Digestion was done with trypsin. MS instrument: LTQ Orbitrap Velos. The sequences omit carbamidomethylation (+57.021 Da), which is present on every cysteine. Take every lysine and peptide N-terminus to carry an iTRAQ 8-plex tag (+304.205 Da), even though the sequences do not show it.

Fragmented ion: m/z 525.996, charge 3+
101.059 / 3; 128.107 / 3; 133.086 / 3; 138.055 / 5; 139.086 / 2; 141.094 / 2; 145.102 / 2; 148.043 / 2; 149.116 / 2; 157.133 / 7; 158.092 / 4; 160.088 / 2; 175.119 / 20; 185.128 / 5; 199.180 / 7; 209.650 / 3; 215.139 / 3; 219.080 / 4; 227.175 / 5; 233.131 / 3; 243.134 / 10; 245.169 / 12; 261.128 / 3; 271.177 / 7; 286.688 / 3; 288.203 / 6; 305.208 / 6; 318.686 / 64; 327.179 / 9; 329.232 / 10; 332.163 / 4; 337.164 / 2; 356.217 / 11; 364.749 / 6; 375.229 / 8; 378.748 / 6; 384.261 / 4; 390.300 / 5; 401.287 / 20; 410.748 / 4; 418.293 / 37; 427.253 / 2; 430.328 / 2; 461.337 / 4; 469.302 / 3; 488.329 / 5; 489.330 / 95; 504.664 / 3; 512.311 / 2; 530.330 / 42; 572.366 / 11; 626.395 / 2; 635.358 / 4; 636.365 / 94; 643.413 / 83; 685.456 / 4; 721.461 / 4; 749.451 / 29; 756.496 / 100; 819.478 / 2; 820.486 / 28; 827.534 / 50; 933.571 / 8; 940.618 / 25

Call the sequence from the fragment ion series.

Precursor record: m/z 525.996 | charge 3+ | neutral mass 1574.966 Da.

Start at 19.018 (water plus a proton) and follow the y series from the C-terminus:
y1 175.119: +156.101 = R
y2 288.203: +113.084 = L/I
y3 401.287: +113.084 = L/I
y4 530.330: +129.043 = E
y5 643.413: +113.083 = L/I
y6 756.496: +113.083 = L/I
y7 827.534: +71.038 = A
y8 940.618: +113.084 = L/I
From the last y ion to the intact peptide (MH+): 635.36 = a stretch of undetermined residues

b ions in order from the N-terminus, measured from a proton (1.007):
b1 418.293: +417.286 = L/I with the terminal +304.21
b2 489.330: +71.037 = A
b3 636.365: +147.035 = M(+15.99)
b4 749.451: +113.086 = L/I
b5 820.486: +71.035 = A
b6 933.571: +113.085 = L/I

We match the spectrum to LAM[Oxidation]LAILELLR, calculated mass 1574.974 Da. The ladders do not distinguish L from I.

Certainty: 0.99
Ion assignments: 175.12: y_1+, 288.20: y_2+, 401.29: y_3+, 530.33: y_4+, 643.41: y_5+, 756.50: y_6+, 378.75: y_6++, 827.53: y_7+, 940.62: y_8+, 418.29: b_1+, 489.33: b_2+, 636.37: b_3+, 749.45: b_4+, 820.49: b_5+, 933.57: b_6+, 158.09: y_1-NH3+, 271.18: y_2-NH3+, 384.26: y_3-NH3+, 512.31: y_4-H2O+, 626.40: y_5-NH3+, 572.37: b_3-CH4SO+, 685.46: b_4-CH4SO+, 390.30: a_1+, 461.34: a_2+, 721.46: a_4+, 504.66: precursor-CH4SO+++, 157.13: internal LA-CO, 185.13: internal LA, 199.18: internal IL-CO, 215.14: internal LE-CO, 219.08: internal AM[Oxidation], 227.18: internal IL, 233.13: internal M[Oxidation]L-CO, 243.13: internal LE, 261.13: internal M[Oxidation]L, 332.16: internal AM[Oxidation]L, 356.22: internal ILE, 427.25: internal AILE, 469.30: internal ILEL